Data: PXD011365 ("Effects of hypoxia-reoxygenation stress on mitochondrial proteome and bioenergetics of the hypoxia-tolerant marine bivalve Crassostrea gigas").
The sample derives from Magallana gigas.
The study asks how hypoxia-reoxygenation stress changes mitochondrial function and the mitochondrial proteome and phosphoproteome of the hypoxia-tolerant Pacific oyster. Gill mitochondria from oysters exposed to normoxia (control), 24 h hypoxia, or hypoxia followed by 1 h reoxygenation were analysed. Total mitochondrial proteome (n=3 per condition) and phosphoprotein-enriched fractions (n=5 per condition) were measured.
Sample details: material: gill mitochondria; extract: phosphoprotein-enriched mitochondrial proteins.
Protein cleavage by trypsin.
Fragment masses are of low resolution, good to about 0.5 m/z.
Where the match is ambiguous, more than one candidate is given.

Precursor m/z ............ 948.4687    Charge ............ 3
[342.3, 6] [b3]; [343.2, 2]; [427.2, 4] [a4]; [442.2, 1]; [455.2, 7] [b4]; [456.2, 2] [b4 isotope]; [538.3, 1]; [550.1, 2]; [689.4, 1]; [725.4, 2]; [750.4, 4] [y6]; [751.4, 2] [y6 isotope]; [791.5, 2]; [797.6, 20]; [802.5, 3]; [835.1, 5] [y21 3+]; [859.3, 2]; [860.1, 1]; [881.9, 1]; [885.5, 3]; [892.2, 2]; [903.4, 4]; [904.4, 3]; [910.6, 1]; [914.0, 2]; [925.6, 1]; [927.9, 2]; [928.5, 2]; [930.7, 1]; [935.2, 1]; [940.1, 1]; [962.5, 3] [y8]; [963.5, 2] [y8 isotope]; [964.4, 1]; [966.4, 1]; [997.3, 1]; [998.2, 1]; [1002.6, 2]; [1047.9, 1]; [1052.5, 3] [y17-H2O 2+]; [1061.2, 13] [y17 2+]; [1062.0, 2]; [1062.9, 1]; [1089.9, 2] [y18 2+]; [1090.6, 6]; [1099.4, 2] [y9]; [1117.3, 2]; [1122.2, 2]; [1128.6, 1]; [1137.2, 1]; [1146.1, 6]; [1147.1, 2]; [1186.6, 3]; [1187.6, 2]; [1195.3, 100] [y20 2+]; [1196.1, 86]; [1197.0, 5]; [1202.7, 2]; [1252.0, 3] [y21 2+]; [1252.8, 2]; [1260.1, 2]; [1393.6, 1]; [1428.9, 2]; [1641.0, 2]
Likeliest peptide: DPEIPLGELYNNIYIHPDPDYTVR
Conf.: 99%
Modified residues: none; Chemical formula: C130H191N31O41; Share of listed intensity explained: 45%; Bond coverage: 7 of 23; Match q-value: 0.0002; Precursor neutral mass: 2842.384 Da